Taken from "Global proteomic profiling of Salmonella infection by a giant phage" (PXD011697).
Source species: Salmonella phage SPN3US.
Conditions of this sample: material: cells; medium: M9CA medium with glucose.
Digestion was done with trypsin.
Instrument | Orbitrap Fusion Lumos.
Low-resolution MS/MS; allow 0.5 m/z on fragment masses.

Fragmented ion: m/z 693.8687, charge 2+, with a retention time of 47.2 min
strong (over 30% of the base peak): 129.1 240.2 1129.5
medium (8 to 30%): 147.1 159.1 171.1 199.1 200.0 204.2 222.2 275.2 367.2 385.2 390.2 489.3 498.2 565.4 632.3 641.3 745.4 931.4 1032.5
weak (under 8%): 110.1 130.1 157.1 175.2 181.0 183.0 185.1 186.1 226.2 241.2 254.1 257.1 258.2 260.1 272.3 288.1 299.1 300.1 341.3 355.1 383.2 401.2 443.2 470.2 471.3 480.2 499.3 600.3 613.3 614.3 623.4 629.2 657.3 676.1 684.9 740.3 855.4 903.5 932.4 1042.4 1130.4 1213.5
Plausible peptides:
#1 EKPTWLE[Methyl]VDAGK [fairly confident, 90%]
Mods: methylation on E7 | Molecular formula: C63H99N15O20 | Calculated mass: 1385.7191 Da | Precursor error: +2.7 ppm | Observed mass: 1385.723 Da | Order not shown by the fragments: E1-K2
Peak assignments:
y1-18 129.1
y1 147.1
imm(W) 159.1
y2-18 186.1
y2 204.2
b2-18 240.2
y3-18 257.1
y3 275.2
b3 355.1
y4 390.2
y5 489.3
y10(2+) 565.4
y6 632.3
precursor-18(2+) 684.9
y7 745.4
y8 931.4
y8 13C 932.4
y9 1032.5
y10 1129.5
y10 13C 1130.4